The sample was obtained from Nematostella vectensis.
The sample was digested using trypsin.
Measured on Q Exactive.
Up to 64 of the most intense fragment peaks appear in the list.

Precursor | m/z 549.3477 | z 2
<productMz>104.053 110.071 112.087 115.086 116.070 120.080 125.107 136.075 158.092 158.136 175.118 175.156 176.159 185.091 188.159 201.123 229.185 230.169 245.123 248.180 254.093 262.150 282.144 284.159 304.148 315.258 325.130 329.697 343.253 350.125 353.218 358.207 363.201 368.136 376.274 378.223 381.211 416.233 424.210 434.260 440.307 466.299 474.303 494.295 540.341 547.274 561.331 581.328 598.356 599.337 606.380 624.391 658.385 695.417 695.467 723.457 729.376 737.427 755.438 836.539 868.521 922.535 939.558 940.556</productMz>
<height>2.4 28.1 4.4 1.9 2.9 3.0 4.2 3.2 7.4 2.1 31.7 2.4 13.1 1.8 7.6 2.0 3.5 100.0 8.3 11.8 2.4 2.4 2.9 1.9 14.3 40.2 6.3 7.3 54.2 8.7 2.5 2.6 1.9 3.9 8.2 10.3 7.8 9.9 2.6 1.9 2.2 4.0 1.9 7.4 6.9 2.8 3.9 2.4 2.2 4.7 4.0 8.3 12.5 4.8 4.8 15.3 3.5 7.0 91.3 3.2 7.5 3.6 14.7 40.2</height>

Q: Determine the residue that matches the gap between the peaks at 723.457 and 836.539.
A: The step is 113.082; leucine or isoleucine (L/I) has residue mass 113.084 and matches it.

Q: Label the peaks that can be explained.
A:
* 175.118 = y1
* 262.150 = y2
* 474.303 = y4
* 561.331 = y5
* 658.385 = y6
* 329.697 = y6++
* 755.438 = y7
* 378.223 = y7++
* 343.253 = b1
* 440.307 = b2
* 624.391 = b4
* 723.457 = b5
* 836.539 = b6
* 158.092 = y1-NH3
* 245.123 = y2-NH3
* 358.207 = y3-NH3
* 737.427 = y7-H2O
* 606.380 = b4-H2O
* 315.258 = a1
* 695.467 = a5
* 540.341 = prec-H2O++
* 185.091 = internal-PS
* 201.123 = internal-IS
* 282.144 = internal-PPS
* 284.159 = internal-PSV
* 381.211 = internal-PPSV
* 494.295 = internal-PPSVI
* 581.328 = internal-PPSVIS
* 112.087 = immonium R-NH3
* 230.169 = cleaved tag

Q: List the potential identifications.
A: [TMT6plex]-LPPSVISR, 0.99

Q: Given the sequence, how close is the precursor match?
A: The error is +0.1 ppm relative to the theoretical m/z of 549.3476.

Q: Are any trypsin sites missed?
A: Zero.